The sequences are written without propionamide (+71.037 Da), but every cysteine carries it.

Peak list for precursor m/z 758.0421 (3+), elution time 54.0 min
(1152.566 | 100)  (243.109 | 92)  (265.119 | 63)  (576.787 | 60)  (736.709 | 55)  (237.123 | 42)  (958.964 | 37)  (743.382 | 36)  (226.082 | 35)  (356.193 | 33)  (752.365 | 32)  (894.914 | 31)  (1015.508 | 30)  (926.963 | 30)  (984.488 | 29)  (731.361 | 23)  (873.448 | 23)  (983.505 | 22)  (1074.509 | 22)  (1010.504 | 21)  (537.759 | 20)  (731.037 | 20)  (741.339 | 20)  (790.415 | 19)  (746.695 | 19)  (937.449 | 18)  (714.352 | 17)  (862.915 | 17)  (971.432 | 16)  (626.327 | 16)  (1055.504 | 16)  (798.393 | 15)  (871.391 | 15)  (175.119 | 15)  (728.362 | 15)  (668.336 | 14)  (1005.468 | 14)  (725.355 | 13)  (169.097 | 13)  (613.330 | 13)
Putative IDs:
#1 NQLKEDQDKVHM(ox)WEQTVK (99%)
PTMs: oxidation on M12
Chemical formula: C97H154N28O33S
Calculated monoisotopic mass: 2271.0954 Da
Precursor mass error: +4.0 ppm
Explained intensity: 53%
Organism: Homo sapiens
Precursor neutral mass: 2271.104 Da
Order not shown by the fragments: N1-Q2, Q7-D8, K9-V10, W13-K18
Assignments: 226.082 b(2)-NH3; 243.109 b(2); 356.193 b(3); 537.759 y(8) 2+; 613.330 b(5); 668.336 b(11) 2+; 728.362 b(6); 736.709 precursor-CH4SO 3+; 752.365 precursor-NH3 3+; 790.415 y(6); 862.915 y(14)-CH4SO 2+; 873.448 y(7)-CH4SO; 894.914 y(14) 2+; 926.963 y(15)-CH4SO 2+; 937.449 y(7); 958.964 y(15) 2+; 971.432 b(8); 983.505 y(16)-CH4SO 2+; 1005.468 b(16)-NH3 2+; 1010.504 y(8)-CH4SO; 1015.508 y(16) 2+; 1074.509 y(8)

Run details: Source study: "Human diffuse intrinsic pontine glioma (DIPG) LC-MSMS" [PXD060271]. Sample species: Homo sapiens. Proteins were proteolysed with trypsin. Peptides were fragmented with HCD and the spectra were recorded on Q Exactive HF.